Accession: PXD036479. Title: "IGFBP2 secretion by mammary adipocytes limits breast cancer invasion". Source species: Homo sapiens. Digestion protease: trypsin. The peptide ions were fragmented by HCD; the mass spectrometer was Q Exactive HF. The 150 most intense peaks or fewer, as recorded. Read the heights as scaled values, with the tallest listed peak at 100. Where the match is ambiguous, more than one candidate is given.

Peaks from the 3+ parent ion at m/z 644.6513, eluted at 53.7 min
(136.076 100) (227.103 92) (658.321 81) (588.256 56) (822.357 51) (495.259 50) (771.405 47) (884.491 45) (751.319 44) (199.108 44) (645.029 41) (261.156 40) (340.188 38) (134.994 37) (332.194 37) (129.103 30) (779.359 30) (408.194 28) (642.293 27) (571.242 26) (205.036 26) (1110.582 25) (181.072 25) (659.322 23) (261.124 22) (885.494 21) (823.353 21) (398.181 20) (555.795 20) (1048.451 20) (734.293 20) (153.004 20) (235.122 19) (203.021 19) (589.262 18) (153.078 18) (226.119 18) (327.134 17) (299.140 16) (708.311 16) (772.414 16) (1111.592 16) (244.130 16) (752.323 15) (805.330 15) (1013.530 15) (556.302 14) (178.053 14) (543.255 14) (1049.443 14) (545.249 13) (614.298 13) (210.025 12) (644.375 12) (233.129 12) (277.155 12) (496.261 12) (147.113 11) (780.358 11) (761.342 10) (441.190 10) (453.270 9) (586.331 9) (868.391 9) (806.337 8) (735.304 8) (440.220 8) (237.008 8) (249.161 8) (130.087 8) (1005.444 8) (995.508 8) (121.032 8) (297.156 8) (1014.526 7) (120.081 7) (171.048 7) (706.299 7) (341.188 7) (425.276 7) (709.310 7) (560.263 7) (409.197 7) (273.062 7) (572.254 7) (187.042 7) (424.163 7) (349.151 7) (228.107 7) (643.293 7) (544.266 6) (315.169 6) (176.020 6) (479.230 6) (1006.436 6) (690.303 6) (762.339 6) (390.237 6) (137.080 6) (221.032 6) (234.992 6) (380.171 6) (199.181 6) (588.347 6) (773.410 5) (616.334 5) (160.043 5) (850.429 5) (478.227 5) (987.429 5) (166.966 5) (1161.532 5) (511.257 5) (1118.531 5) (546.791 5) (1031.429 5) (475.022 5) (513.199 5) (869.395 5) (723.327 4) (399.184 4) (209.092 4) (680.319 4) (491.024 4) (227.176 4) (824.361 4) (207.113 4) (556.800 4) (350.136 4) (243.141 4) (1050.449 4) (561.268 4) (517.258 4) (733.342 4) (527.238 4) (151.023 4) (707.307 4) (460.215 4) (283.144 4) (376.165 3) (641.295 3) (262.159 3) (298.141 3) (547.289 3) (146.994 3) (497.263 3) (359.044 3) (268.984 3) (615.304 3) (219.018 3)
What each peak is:
| m/z | ion |
|---|---|
| 147.113 | y1+ |
| 261.156 | y2+ |
| 332.194 | y3+ |
| 495.259 | y4+ |
| 658.321 | y5+ |
| 771.405 | y6+ |
| 884.491 | y7+ |
| 1013.530 | y8+ |
| 1110.582 | y9+ |
| 555.795 | y9++ |
| 181.072 | b1+ |
| 441.190 | b3+ |
| 588.256 | b4+ |
| 751.319 | b5+ |
| 376.165 | b5++ |
| 822.357 | b6+ |
| 460.215 | b7++ |
| 1048.451 | b8+ |
| 1161.532 | b9+ |
| 129.103 | y1-H2O+ |
| 130.087 | y1-NH3+ |
| 244.130 | y2-NH3+ |
| 315.169 | y3-NH3+ |
| 478.227 | y4-NH3+ |
| 641.295 | y5-NH3+ |
| 546.791 | y9-H2O++ |
| 153.078 | a1+ |
| 560.263 | a4+ |
| 723.327 | a5+ |
| 199.108 | internal-PE-CO |
| 199.181 | internal-LL-CO |
| 209.092 | internal-PE-H2O |
| 227.103 | internal-PE |
| 227.176 | internal-LL |
| 233.129 | internal-PY-CO |
| 249.161 | internal-LY-CO |
| 261.124 | internal-PY |
| 277.155 | internal-LY |
| 298.141 | internal-APE |
| 299.140 | internal-YY-CO |
| 327.134 | internal-YY |
| 340.188 | internal-PEL |
| 349.151 | internal-YAN |
| 390.237 | internal-LLY |
| 408.194 | internal-PYF |
| 440.220 | internal-LYY |
| 453.270 | internal-PELL |
| 479.230 | internal-FYAP |
| 511.257 | internal-LYYA |
| 616.334 | internal-PELLY |
| 642.293 | internal-PYFYA |
| 120.081 | Imm-F |
| 136.076 | Imm-Y |
| 137.080 | Imm-Y iso1 |
| 228.107 | internal-PE iso1 |
| 262.159 | y2+ iso1 |
| 341.188 | internal-PEL iso1 |
| 409.197 | internal-PYF iso1 |
| 496.261 | y4+ iso1 |
| 497.263 | y4+ iso2 |
| 547.289 | y9-H2O++ iso1 |
| 556.302 | y9++ iso1 |
| 556.800 | y9++ iso2 |
| 561.268 | a4+ iso1 |
| 589.262 | b4+ iso1 |
| 643.293 | internal-PYFYA iso1 |
| 659.322 | y5+ iso1 |
| 752.323 | b5+ iso1 |
| 772.414 | y6+ iso1 |
| 823.353 | b6+ iso1 |
| 824.361 | b6+ iso2 |
| 885.494 | y7+ iso1 |
| 1014.526 | y8+ iso1 |
| 1111.592 | y9+ iso1 |
Peptide matches:
1. (+43.01)-HPYFYAPELLYYANK 0.65
Neutral mass: 1930.932 Da